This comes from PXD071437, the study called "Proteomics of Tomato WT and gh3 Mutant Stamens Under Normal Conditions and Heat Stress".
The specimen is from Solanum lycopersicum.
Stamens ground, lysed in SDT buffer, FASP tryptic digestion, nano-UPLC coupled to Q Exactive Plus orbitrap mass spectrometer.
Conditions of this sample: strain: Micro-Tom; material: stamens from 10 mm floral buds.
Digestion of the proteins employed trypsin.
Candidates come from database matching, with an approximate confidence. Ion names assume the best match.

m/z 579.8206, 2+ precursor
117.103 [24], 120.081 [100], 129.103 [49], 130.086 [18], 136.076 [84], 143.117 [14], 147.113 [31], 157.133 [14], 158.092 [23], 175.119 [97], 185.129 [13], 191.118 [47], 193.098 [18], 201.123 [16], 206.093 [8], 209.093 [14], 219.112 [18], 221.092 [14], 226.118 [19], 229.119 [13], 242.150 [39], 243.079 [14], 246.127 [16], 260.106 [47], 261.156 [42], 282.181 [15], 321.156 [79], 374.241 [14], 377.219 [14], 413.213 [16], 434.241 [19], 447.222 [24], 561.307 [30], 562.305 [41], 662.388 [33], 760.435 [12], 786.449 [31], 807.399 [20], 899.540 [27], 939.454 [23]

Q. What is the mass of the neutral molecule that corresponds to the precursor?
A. 1157.627 Da, from (m/z − 1.00728) × 2.

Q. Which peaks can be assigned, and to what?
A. 129.103 is y(1)-H2O | 260.106 is b(2) | 261.156 is y(2) | 147.113 is y(1) | 786.449 is y(7) | 899.540 is y(8) | 130.086 is y(1)-NH3 | 374.241 is y(3)

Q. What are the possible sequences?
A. VC(cam)IANNIINK (high, 99%)

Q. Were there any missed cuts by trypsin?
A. Missed cleavages: none.

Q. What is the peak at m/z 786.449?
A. Peak m/z 786.449 -> y(7): the last 7 residues (ANNIINK), charge 1+.

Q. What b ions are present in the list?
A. b2.